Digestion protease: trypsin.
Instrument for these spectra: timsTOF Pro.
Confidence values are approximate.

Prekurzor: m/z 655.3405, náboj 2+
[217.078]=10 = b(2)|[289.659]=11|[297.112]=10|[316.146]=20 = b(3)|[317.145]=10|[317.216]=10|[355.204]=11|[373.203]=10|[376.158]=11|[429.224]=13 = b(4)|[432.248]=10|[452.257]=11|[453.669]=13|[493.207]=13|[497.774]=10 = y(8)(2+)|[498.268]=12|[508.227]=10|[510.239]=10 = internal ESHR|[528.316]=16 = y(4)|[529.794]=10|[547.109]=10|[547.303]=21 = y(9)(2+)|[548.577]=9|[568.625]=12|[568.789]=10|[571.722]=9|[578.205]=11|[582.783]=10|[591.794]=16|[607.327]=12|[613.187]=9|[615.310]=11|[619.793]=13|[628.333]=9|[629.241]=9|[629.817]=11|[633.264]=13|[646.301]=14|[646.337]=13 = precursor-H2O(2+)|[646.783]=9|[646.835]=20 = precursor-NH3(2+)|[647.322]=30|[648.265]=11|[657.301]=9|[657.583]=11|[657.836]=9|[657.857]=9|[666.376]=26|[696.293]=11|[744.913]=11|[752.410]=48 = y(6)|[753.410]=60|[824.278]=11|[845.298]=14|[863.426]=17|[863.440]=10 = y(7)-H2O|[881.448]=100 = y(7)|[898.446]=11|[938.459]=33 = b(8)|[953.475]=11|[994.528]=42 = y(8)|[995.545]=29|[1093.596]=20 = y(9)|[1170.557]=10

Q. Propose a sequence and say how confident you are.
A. SEVIESHRPQK
P(correct): 99%

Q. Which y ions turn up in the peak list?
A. y4, y6, y7, y8 and y9.

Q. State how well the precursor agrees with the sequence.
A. m/z (calc) = 655.3466; error = -9.3 ppm.

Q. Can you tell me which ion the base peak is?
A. m/z 881.448 is due to y(7), that is, the last 7 residues (ESHRPQK), charge 1+.